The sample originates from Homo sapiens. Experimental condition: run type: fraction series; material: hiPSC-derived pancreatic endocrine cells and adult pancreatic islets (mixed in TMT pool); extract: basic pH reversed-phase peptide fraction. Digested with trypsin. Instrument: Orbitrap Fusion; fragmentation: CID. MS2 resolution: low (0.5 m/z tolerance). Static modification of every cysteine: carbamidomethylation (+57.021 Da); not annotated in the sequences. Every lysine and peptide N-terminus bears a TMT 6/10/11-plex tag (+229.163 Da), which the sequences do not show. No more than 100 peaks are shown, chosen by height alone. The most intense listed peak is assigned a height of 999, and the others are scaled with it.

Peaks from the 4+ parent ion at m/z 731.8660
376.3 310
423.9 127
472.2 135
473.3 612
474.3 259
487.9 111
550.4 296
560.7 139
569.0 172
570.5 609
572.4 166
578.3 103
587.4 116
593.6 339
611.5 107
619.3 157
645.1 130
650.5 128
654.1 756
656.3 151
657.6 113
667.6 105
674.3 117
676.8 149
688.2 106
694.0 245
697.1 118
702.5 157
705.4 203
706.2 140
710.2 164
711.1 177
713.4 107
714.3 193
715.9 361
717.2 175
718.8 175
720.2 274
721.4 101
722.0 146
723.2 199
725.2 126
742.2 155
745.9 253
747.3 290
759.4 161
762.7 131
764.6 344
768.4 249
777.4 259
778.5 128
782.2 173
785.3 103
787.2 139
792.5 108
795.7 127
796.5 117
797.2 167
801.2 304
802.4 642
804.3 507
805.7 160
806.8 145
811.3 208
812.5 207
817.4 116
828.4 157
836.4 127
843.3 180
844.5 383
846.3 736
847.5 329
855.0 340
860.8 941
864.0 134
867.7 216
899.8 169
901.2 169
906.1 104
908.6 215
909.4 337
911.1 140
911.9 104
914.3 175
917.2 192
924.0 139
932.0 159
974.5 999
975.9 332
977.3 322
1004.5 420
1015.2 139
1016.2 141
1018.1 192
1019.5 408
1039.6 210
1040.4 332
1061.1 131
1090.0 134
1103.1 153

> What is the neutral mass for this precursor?
From (m/z − 1.00728) × 4 we get 2923.435 Da.

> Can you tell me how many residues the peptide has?
21 residues in total.

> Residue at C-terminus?
R, arginine.

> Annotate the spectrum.
974.5: y14 2+ or y8
846.3: b6
804.3: y6
1004.5: b14 2+
844.5: y12 2+
855.0: b11 2+
909.4: y13 2+
975.9: b13 2+
1040.4: y15 2+
847.5: b6 isotope
977.3: b7
747.3: y5 or b5
619.3: y4
787.2: y6-NH3 or y11 2+
472.2: y3
1061.1: b15 2+

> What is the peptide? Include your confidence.
VNSGCVMMENKLEGIGQFHCR
Confidence: 99%

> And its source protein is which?
Microtubule-actin cross-linking factor 1, isoforms 1/2/3/4/5 (MACF1, Q9UPN3), residues 5112 to 5132.

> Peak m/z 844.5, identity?
At m/z 844.5 the ion is y12 2+, which denotes the last 12 residues (NKLEGIGQFHCR), charge 2+.

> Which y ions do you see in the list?
y3, y4, y6, y12, y13 and y15.